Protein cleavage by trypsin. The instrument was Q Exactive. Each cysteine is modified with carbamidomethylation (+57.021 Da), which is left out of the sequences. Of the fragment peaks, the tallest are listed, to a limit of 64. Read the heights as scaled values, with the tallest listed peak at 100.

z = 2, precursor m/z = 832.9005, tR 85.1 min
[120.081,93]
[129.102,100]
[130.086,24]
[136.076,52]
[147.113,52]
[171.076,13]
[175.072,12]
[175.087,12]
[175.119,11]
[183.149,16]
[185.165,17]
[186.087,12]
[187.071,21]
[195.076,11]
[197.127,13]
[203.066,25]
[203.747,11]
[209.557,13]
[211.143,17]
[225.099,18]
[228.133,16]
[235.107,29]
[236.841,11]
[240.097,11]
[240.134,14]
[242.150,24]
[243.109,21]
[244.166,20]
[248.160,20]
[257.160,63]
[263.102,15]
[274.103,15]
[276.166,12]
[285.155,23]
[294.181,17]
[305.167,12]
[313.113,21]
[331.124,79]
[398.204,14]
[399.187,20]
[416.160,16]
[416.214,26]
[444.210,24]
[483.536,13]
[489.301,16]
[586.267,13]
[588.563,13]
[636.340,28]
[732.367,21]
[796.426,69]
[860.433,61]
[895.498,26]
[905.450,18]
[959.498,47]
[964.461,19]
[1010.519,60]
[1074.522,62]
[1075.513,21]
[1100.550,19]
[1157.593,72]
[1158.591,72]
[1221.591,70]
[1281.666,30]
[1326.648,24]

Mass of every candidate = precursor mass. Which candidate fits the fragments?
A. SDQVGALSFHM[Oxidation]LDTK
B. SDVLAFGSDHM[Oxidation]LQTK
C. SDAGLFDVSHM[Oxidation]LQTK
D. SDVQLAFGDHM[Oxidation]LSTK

(C)
Matched b and y ions stand at 5 for A, 5 for B, 12 for C and 4 for D.

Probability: 99%
Interpreted peaks: 120.08 -> F immonium, 129.10 -> y1-H2O, 130.09 -> y1-NH3, 147.11 -> y1, 175.07 -> a2, 203.07 -> b2, 242.15 -> int(AGL), 248.16 -> y2, 274.10 -> b3, 313.11 -> b4-H2O, 331.12 -> b4, 416.21 -> a5, 444.21 -> b5, 489.30 -> y4, 636.34 -> y5, 796.43 -> y7-CH4SO, 860.43 -> y7, 895.50 -> y8-CH4SO, 959.50 -> y8, 1010.52 -> y9-CH4SO, 1074.52 -> y9, 1157.59 -> y10-CH4SO, 1158.59 -> y10-CH4SO M+1, 1221.59 -> y10